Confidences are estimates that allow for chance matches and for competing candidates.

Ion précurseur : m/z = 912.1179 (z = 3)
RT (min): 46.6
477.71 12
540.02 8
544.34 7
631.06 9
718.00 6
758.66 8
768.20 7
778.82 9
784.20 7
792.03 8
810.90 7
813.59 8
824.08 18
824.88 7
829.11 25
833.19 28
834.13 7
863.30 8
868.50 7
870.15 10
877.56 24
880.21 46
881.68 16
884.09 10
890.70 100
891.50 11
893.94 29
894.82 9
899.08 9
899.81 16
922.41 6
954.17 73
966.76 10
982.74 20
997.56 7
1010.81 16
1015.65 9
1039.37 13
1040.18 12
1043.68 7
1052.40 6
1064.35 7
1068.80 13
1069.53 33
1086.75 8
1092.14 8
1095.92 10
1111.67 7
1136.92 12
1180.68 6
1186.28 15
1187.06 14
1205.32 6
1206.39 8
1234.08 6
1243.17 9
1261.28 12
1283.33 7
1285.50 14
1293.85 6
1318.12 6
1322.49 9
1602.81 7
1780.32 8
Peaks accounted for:
  544.34 y6
  954.17 y10
  477.71 y10^2
  1069.53 y11
  997.56 b8
  1322.49 b11
  890.70 b15^2
  1039.37 b18^2
  1095.92 b19^2
ID: YDEFGTHFPEVETLDPEAIGAAVVK, 0.90
Calculated mass: 2733.3174 Da; Mass error: +5.3 ppm; Share of listed intensity explained: 30%; From protein: L-lactate dehydrogenase (C8U37_104131, A0A2T5INU9); Position in protein: 202-226; Species: Trichococcus patagoniensis; Precursor neutral mass: 2733.332 Da; Stretches of unproven order: Y1-F8, P9-V11, E12-L14, P16-A18, G20-K25

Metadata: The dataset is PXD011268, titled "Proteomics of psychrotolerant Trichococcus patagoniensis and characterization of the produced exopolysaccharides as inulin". Sample species: Trichococcus patagoniensis. The sample: strain: DSM 18806T; material: cells; treatment: growth at 0 °C; extract: French press lysate, in-gel tryptic digest; fraction: gel slice c. Proteolytic enzyme: trypsin. Fragmentation: CID; instrument: LTQ Orbitrap. Fragment masses are of low resolution, good to about 0.5 m/z.